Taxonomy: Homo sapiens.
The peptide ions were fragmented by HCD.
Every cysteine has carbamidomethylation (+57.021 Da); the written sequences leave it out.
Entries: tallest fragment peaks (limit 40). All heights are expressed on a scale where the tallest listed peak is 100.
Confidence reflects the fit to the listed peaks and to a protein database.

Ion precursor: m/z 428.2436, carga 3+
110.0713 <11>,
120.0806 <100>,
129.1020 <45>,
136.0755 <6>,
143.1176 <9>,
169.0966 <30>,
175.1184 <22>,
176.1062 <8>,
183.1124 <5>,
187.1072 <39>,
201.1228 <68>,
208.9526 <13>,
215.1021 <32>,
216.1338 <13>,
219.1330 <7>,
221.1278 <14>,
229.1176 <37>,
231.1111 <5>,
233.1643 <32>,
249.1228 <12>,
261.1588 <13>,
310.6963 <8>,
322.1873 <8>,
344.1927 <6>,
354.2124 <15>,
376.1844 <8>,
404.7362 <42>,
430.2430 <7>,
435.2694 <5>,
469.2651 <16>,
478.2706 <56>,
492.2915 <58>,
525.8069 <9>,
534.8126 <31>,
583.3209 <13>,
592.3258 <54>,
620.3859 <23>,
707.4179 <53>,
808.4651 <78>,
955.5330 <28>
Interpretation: VDLFTSKGLFR [99%]
Formula: C60H95N15O16
Error: +0.7 ppm
Protein: Alpha-enolase (ENO1, P06733)
Species: Homo sapiens
Peaks accounted for: Imm-F = 120.0806, y1 = 175.1184, a2 = 187.1072, DL-28 internal = 201.1228, b2 = 215.1021, SK internal = 216.1338, FT-28 internal = 221.1278, DL internal = 229.1176, FT-18 internal = 231.1111, LF-28 internal = 233.1643, FT internal = 249.1228, LF internal = 261.1588, y5^2 = 310.6963, y2 = 322.1873, y6^2 = 354.2124, DLF internal = 376.1844, y7^2 = 404.7362, y3 = 435.2694, y8-18^2 = 469.2651, y8^2 = 478.2706, y4 = 492.2915, y9-18^2 = 525.8069, y9^2 = 534.8126, y10-18^2 = 583.3209, y10^2 = 592.3258, y5 = 620.3859, y6 = 707.4179, y7 = 808.4651, y8 = 955.5330